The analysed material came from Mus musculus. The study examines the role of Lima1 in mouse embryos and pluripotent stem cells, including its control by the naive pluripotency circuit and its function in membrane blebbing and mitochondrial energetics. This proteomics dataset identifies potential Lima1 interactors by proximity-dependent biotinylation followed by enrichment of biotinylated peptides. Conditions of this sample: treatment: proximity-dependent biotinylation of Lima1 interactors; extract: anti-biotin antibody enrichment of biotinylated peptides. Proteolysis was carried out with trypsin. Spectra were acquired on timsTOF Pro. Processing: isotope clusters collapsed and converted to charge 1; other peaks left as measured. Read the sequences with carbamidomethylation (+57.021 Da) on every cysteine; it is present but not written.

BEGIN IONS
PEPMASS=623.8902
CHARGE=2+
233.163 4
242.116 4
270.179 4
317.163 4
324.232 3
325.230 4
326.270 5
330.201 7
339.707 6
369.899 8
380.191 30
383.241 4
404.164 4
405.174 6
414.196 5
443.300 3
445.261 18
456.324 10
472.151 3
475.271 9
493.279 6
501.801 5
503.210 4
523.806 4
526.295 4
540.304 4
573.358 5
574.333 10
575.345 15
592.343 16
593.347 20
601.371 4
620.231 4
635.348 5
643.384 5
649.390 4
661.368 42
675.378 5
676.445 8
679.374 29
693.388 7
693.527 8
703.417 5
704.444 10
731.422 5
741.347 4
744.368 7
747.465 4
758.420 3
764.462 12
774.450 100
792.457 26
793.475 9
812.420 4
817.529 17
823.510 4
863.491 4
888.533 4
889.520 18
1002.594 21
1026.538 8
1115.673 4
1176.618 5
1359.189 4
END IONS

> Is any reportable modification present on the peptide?
None.

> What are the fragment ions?
b3 380.191; b8++ 445.261; b4 493.279; b9++ 501.801; b5-H2O 574.333; b5 592.343; b6-H2O 661.368; b6 679.374; a7 764.462; b7-H2O 774.450; b7 792.457; b9 1002.594; b10 1115.673

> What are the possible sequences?
EHLLVSIPLLI
Confidence in the match: 0.99